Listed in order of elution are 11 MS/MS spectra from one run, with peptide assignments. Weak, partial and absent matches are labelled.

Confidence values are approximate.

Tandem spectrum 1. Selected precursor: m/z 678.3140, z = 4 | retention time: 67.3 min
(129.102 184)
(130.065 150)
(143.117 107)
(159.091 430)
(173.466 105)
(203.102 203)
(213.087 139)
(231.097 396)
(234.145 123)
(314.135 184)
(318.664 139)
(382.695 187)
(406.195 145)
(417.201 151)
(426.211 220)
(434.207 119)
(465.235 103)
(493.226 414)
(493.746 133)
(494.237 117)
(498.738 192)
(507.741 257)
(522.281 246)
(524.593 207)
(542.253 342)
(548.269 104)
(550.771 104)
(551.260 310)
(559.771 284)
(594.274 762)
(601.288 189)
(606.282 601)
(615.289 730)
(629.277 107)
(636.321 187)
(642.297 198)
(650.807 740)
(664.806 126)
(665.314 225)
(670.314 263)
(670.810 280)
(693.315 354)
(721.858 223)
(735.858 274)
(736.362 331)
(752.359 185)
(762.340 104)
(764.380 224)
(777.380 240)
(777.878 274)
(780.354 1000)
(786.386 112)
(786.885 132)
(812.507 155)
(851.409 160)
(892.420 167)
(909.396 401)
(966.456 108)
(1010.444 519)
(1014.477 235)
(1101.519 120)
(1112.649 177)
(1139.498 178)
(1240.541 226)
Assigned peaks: y7 = 780.354, y6 = 594.274, b11++ = 650.807, b10++ = 615.289, b10-H2O++ = 606.282, y9 = 1010.444, imm W = 159.091, y5 = 493.226, y8 = 909.396, internal TE = 231.097, b9-H2O++ = 542.253, b13++ M+1 = 736.362, b9++ = 551.260, b12-NH3++ = 670.810, b14-NH3++ = 777.878, b13++ = 735.858, b12-H2O++ = 670.314, b8++ = 507.741, b4 = 522.281, b14-H2O++ = 777.380, b8 = 1014.477, y11 = 1240.541, b6 = 764.380, b7++ = 426.211, b14+++ = 524.593, internal TE-CO = 203.102, b11-NH3++ = 642.297, b8-H2O++ = 498.738, b16+++ = 601.288, b6++ = 382.695, b5 = 636.321, y1-H2O = 129.102, y10 = 1139.498, b16-H2O++ = 892.420, b7 = 851.409, b7-H2O++ = 417.201, y4 = 406.195, b5++ = 318.664, internal TE-H2O = 213.087, b14++ M+1 = 786.885, y2 = 234.145, b9 = 1101.519, b11+++ = 434.207, b14++ = 786.386, y7-H2O = 762.340
Peptide candidates:
#1 RVEHNQSYSQAGITETEWTSGS[+27.9949]SK	leaning
#2 RVEHNQSYSQAGITETEWTSGSS[+27.9949]K	doubtful
Too few site-determining ions to place the modification firmly.
Species: Homo sapiens
Observed mass: 2709.227 Da

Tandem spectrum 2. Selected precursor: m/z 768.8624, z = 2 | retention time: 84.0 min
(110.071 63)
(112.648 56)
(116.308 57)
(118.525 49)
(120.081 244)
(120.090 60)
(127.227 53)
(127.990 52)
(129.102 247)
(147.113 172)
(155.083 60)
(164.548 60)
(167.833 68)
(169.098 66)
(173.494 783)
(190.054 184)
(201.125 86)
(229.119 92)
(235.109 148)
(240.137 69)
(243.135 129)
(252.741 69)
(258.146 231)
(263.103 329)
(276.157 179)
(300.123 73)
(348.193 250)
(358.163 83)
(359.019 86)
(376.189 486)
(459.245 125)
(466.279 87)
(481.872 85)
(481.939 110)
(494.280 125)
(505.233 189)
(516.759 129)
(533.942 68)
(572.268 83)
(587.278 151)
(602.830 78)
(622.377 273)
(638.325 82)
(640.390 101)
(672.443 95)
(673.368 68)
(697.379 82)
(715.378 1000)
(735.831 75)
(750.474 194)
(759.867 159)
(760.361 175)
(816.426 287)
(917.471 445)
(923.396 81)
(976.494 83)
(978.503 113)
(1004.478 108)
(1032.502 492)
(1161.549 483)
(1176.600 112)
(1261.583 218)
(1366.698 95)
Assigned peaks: y6 = 715.378, y9 = 1032.502, b3 = 376.189, y10 = 1161.549, y8 = 917.471, b2 = 263.103, y7 = 816.426, a3 = 348.193, y1-H2O = 129.102, imm F = 120.081, y2-H2O = 258.146, b11 = 1261.583, b4 = 505.233, y2 = 276.157, prec-NH3++ = 760.361, y1 = 147.113, prec-H2O++ = 759.867, a2 = 235.109, internal LE = 243.135, y9++ = 516.759, y8++ = 459.245, internal LED = 358.163, y10-H2O++ = 572.268, y6-H2O = 697.379, internal PA = 169.098
Peptide candidates:
#1 [+27.9949]-SFLEDTTPARDEK	fairly confident
#2 S[+27.9949]FLEDTTPARDEK	doubtful
Too few site-determining ions to place the modification firmly.
Modifications: formylation on the N-terminus
Formula: C65H101N17O26
Error: -0.1 ppm
Species: Homo sapiens
Observed mass: 1535.710 Da

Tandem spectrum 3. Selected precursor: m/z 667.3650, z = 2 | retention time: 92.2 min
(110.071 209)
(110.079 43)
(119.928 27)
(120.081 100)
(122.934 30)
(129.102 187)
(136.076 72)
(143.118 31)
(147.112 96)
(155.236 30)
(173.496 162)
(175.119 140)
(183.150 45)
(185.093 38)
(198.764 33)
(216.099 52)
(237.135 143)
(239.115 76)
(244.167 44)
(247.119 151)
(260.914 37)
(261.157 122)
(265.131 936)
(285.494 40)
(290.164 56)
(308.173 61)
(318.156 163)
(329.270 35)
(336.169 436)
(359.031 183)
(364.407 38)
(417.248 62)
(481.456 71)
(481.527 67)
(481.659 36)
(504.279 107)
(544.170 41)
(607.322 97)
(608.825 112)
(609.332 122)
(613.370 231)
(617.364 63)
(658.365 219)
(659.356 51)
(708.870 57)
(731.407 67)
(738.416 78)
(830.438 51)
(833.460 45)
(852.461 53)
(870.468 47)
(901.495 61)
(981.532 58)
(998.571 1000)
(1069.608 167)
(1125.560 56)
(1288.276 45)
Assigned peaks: y11 = 998.571, b2 = 265.131, b3 = 336.169, prec-H2O++ = 658.365, imm H = 110.071, y1-H2O = 129.102, y12 = 1069.608, b3-H2O = 318.156, b2-H2O = 247.119, a2 = 237.135, y3 = 261.157, y6 = 504.279, y1 = 147.112, y8 = 731.407, y7 = 617.364, y5 = 417.248, a3 = 308.173, y11-NH3 = 981.532
Peptide candidates:
#1 [+27.9949]-VHAPGLNLSGVGGK	fairly confident
Modifications: formylation on the N-terminus
Formula: C58H96N18O18
Error: +0.3 ppm
Species: Homo sapiens
Observed mass: 1332.715 Da

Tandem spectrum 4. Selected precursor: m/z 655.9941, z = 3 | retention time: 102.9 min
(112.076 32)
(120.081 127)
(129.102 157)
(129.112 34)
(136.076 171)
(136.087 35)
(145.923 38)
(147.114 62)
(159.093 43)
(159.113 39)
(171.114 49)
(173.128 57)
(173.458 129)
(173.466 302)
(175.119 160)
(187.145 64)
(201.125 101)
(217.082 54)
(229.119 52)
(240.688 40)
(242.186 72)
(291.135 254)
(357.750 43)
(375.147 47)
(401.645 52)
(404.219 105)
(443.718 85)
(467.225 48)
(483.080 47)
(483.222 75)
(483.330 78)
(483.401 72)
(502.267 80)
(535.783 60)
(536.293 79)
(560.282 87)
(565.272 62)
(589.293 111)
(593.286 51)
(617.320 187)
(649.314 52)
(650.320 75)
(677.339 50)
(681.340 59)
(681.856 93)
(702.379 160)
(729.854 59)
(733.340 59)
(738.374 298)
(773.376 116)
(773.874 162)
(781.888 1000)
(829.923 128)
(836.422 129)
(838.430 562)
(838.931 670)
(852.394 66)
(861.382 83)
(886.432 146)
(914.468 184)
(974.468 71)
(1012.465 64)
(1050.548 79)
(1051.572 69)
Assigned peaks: y13++ = 781.888, y14++ M+1 = 838.931, y14++ = 838.430, y12++ = 738.374, b2 = 291.135, y10++ = 617.320, y8 = 914.468, imm Y = 136.076, y13-NH3++ M+1 = 773.874, y1 = 175.119, y6 = 702.379, y14-NH3++ = 829.923, y13-NH3++ = 773.376, y5 = 589.293, b3 = 404.219, internal LS = 201.125, y4 = 502.267, prec-NH3+++ = 650.320, y9++ = 535.783, y11++ = 681.340, b6 = 733.340, y12-NH3++ = 729.854, internal LS-CO = 173.128, internal DI = 229.119
Peptide candidates:
#1 [+27.9949]-YVLSNQYRPDISPTER	leaning
Observed mass: 1964.960 Da

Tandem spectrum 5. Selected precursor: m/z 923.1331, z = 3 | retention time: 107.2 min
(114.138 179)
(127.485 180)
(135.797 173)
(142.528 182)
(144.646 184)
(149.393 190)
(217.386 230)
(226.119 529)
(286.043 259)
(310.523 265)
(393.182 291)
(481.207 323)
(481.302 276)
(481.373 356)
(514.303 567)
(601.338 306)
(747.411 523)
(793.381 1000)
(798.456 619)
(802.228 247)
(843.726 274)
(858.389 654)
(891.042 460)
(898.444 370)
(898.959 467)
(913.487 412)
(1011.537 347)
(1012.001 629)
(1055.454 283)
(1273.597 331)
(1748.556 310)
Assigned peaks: y15++ = 793.381, y7 = 798.456, y4 = 514.303, b6 = 747.411, y8 = 913.487, y17++ = 898.444, y12 = 1273.597, internal QYT = 393.182
Peptide candidates:
#1 IQYTQIPQPLPSQSSGEN[+0.9840]GVQPLER	fairly confident
Modifications: deamidation on N18
Formula: C120H191N33O42
Error: -1.8 ppm
Species: Homo sapiens
Observed mass: 2766.377 Da

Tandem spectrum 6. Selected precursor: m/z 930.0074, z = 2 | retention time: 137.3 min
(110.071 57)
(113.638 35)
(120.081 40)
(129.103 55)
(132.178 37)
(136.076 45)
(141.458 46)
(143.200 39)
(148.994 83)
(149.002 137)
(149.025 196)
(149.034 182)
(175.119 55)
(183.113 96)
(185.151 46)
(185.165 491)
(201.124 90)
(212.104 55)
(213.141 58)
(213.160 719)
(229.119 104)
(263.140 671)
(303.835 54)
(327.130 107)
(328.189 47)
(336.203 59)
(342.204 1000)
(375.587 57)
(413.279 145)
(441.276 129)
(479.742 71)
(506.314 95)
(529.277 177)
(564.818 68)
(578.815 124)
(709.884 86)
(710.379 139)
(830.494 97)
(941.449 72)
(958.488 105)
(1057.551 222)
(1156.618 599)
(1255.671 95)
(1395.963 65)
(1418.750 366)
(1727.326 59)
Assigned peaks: b11 = 1156.618, y13 = 1418.750, y5-H2O = 529.277, a4 = 413.279, y13++ M+1 = 710.379, b4 = 441.276, b11++ = 578.815, b2 = 229.119, a2 = 201.124, y13++ = 709.884, y1 = 175.119, b3 = 328.189
Peptide candidates:
#1 [+27.9949]-LSVISSNTLRGRSPTSR	doubtful
Observed mass: 1858.000 Da

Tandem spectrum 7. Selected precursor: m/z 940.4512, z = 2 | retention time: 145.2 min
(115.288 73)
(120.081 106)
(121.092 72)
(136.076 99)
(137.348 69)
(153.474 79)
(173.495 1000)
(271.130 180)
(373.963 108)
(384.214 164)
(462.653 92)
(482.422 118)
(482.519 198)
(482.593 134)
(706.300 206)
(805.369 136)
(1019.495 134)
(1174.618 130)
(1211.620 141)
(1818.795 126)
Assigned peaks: y7 = 706.300, b2 = 271.130, b3 = 384.214, y8 = 805.369, y10 = 1019.495, b10 = 1174.618, imm F = 120.081
Peptide candidates:
#1 [+27.9949]-ELLESNFTLVGDDGTNK	tentative
Observed mass: 1878.888 Da

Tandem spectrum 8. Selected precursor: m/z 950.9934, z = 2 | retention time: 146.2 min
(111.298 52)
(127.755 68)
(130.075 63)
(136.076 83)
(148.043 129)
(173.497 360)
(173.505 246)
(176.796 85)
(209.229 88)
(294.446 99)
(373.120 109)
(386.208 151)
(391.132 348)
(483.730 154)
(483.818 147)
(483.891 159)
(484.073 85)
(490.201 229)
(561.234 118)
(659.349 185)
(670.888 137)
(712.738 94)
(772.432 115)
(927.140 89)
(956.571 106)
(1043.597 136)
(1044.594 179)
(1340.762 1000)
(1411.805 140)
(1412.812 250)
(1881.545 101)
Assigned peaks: y14 = 1340.762, b3 = 391.132, b4 = 490.201, y7 = 659.349, internal SQVA = 386.208, y15 = 1411.805, y14++ = 670.888, y11 = 1043.597, a1 = 148.043, b5 = 561.234, y8 = 772.432, b3-H2O = 373.120, y10 = 956.571
Peptide candidates:
#1 [+27.9949]-M[+15.9949]SQVAPSLSALIGEAVGAR	doubtful
Observed mass: 1899.972 Da

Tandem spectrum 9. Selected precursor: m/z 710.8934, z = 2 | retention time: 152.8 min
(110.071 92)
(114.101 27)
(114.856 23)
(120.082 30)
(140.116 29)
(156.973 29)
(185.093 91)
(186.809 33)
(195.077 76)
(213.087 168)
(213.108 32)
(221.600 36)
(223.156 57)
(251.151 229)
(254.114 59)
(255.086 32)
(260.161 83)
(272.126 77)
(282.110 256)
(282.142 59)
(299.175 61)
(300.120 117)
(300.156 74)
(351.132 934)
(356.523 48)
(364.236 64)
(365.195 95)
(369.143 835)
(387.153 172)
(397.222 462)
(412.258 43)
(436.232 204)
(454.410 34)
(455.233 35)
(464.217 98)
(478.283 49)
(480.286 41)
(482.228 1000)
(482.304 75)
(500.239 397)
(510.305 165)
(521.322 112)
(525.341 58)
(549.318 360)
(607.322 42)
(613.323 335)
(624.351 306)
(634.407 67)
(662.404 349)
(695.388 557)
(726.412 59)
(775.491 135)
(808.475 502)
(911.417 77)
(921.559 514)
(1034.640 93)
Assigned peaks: b5-H2O = 482.228, b4-H2O = 369.143, y6 = 695.388, y8 = 921.559, y7 = 808.475, y3 = 397.222, b5 = 500.239, b6 = 613.323, y5 = 624.351, b3-H2O = 282.110, internal LH = 251.151, internal ANLH = 436.232, b4 = 387.153, b2 = 213.087, y4 = 510.305, b3 = 300.120, internal NLH = 365.195, y9 = 1034.640, imm H = 110.071, a2 = 185.093, y2 = 260.161, a3 = 272.126, b2-H2O = 195.077, internal LHL = 364.236, internal IAN = 299.175, b7 = 726.412, internal LH-CO = 223.156, internal NLHL = 478.283, internal LIAN = 412.258, y5-NH3 = 607.322
Peptide candidates:
#1 [+27.9949]-SPSSLLIANLHLQ	fairly confident
Modifications: formylation on the N-terminus
Formula: C63H105N17O20
Error: +0.0 ppm
Species: Homo sapiens
Observed mass: 1419.772 Da

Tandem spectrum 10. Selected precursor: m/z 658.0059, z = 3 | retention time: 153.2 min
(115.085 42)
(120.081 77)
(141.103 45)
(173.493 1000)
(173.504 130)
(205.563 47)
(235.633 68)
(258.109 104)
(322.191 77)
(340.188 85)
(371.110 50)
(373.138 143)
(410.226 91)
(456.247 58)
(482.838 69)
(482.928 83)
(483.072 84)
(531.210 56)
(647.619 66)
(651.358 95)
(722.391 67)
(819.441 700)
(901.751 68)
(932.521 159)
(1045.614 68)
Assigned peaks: y7 = 819.441, y8 = 932.521, b3 = 373.138, b2 = 258.109, y5 = 651.358, y7++ = 410.226, internal PEL = 340.188, y2 = 322.191, imm F = 120.081, y9 = 1045.614, y6 = 722.391, b5 = 531.210
Peptide candidates:
#1 [+27.9949]-TQDASGPELILPASIEFR	fairly confident
Modifications: formylation on the N-terminus
Formula: C87H138N22O30
Error: +0.5 ppm
Species: Homo sapiens
Observed mass: 1970.996 Da

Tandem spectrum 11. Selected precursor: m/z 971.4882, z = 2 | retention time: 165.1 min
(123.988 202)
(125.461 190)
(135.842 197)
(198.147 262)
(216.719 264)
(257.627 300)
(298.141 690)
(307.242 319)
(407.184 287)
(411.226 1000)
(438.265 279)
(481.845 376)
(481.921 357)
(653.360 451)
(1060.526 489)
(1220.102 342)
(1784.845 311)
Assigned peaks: b4 = 411.226, b3 = 298.141, y10 = 1060.526, b6 = 653.360
Peptide candidates:
#1 [+27.9949]-TPAILEASAGAIQNLC[+58.0055]AGR	tentative
Observed mass: 1940.962 Da

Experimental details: Species: Homo sapiens. Recorded for this sample: material: immortalized podocytes, streptavidin pulldown; treatment: BioID bait Cdc42; genotype: wild type. The proteins had been digested by trypsin. MS instrument: Orbitrap Fusion.